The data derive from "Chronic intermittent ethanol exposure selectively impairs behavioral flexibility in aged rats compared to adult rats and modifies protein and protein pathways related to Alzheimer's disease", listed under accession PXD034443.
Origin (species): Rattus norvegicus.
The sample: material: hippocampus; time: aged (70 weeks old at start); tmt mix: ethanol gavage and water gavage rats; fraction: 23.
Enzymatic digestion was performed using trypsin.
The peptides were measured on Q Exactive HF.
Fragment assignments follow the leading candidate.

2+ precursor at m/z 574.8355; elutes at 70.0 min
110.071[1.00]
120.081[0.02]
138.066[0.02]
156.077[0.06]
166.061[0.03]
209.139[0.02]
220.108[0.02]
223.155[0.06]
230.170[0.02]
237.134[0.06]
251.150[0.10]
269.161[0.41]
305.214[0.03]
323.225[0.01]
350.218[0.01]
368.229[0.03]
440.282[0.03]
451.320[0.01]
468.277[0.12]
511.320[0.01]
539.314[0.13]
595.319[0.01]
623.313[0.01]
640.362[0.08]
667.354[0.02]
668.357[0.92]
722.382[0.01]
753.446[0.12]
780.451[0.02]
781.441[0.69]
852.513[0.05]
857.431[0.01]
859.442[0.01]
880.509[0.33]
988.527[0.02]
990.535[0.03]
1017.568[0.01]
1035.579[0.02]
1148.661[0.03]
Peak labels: 269.161 y2+; 368.229 y3+; 468.277 b1+; 539.314 b2+; 668.357 b3+; 781.441 b4+; 880.509 b5+; 1017.568 b6+; 251.150 y2-H2O+; 350.218 y3-H2O+; 440.282 a1+; 511.320 a2+; 640.362 a3+; 753.446 a4+; 852.513 a5+; 1148.661 prec+; 209.139 int(VH-CO); 237.134 int(VH); 110.071 imm. H; 305.214 cleaved tag
Possible sequences: {"(+304.21)-YAEIVHL": "high, 99%"}
Mods: a TMTpro tag on the N-terminus
Elemental formula: C48[13C]7H86N10[15N]2O14
Theoretical neutral mass: 1147.6562 Da
Cleavages seen: 6 of 6
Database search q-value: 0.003
Measured neutral mass: 1147.656 Da